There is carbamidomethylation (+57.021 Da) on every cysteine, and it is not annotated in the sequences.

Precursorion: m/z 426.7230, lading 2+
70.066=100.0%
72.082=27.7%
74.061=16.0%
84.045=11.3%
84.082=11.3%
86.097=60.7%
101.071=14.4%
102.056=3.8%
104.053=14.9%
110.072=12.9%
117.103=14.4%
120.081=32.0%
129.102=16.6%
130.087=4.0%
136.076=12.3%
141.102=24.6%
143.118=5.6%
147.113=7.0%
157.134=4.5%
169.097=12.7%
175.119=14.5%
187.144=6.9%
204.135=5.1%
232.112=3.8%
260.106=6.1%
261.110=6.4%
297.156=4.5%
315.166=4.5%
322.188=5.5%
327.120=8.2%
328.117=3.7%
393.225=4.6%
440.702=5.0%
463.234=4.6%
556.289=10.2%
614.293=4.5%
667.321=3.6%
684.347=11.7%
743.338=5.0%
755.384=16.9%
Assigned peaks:
70.07 → Imm-P
120.08 → Imm-F
141.10 → a2
755.38 → y6
175.12 → y1
101.07 → Imm-Q
169.10 → b2
136.08 → Imm-Y
684.35 → y5
84.05 → Imm-Q-NH3
556.29 → y4
393.23 → y3
297.16 → b3
667.32 → y5-NH3
Top hit: PAQYFAR (98%)
Chemical formula: C40H57N11O10
Bond coverage: 5 of 6

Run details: Digest: trypsin. These are HCD spectra.